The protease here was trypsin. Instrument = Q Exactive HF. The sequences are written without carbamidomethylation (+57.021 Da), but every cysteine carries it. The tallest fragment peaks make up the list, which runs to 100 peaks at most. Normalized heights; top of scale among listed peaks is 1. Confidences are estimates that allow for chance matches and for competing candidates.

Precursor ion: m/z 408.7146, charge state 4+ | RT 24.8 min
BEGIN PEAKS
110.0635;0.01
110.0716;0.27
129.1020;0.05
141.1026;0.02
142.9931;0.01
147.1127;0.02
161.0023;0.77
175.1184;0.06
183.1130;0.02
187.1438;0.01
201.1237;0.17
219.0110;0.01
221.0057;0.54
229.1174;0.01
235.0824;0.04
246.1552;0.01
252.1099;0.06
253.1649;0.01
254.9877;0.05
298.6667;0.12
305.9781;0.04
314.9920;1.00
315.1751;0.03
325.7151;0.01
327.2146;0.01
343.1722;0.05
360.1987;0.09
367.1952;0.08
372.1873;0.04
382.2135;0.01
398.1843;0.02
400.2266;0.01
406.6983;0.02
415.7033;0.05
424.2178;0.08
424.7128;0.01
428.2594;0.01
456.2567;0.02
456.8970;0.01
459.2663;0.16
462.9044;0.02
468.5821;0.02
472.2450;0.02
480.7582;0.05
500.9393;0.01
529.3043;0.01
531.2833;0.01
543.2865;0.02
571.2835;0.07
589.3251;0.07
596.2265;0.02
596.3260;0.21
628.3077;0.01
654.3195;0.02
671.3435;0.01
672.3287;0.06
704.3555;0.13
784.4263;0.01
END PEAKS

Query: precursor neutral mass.
That works out to 1630.829 Da: (m/z − 1.00728) × 4.

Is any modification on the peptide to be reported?
No reportable modification.

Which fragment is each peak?
110.0716 immonium H, 175.1184 y1, 201.1237 a2, 229.1174 b2, 246.1552 y2, 298.6667 y5++, 327.2146 internal IRG, 343.1722 y3-NH3, 360.1987 y3, 367.1952 y6++, 415.7033 y7-NH3++, 424.2178 y7++, 456.2567 internal IRGE, 459.2663 y4, 462.9044 b12+++, 468.5821 y12+++, 472.2450 y8-NH3++, 480.7582 y8++, 531.2833 y9++, 543.2865 a5, 571.2835 b5, 596.3260 y5, 628.3077 b11-NH3++, 654.3195 b6-H2O, 672.3287 b6

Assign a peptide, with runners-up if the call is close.
DIRGETLNHHVNAR
Assignment confidence: 99%
Close rivals: n/a